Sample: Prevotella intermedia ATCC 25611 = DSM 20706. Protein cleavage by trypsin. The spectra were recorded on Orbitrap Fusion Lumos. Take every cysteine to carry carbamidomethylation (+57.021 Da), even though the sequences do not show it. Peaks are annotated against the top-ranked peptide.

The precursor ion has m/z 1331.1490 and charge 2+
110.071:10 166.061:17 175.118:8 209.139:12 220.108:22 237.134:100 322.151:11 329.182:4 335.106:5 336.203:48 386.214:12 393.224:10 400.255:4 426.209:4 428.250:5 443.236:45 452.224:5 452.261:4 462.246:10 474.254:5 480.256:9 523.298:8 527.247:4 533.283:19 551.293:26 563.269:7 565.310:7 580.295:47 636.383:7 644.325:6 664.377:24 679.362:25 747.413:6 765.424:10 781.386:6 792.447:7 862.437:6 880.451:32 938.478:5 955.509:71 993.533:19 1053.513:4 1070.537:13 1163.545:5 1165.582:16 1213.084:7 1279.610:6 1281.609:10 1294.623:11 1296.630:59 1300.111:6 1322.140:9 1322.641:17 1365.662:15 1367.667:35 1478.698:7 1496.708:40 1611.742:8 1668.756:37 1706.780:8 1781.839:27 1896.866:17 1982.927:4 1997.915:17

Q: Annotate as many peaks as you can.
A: 175.118: y1 | 386.214: y3 | 443.236: y4 | 580.295: y5 | 679.362: y6 | 792.447: y7 | 955.509: y8 | 1070.537: y9 | 1296.630: y11 | 1367.667: y12 | 1496.708: y13 | 1611.742: y14 | 1668.756: y15 | 1781.839: y16 | 1896.866: y17 | 1997.915: y18 | 1163.545: y22^2 | 1213.084: y23^2 | 1281.609: y24^2 | 237.134: b2 | 336.203: b3 | 393.224: b4 | 480.256: b5 | 551.293: b6 | 664.377: b7 | 765.424: b8 | 880.451: b9 | 993.533: b10 | 1165.582: b12 | 1294.623: b13 | 1365.662: b14 | 1706.780: b17 | 1982.927: b19 | 426.209: y4-NH3 | 563.269: y5-NH3 | 938.478: y8-NH3 | 1053.513: y9-NH3 | 1279.610: y11-NH3 | 1478.698: y13-H2O | 462.246: b5-H2O | 533.283: b6-H2O | 747.413: b8-H2O | 862.437: b9-H2O | 209.139: a2 | 452.261: a5 | 523.298: a6 | 636.383: a7 | 1322.140: precursor-H2O^2 | 1322.641: precursor-NH3^2 | 329.182: internal GSAL | 110.071: imm H

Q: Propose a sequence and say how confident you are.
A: VHVGSALTDLGDEAPEDYIVHGPNR - near certain, 99%

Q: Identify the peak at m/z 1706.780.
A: m/z 1706.780 is labelled b17, which refers to the first 17 residues (VHVGSALTDLGDEAPED), charge 1+.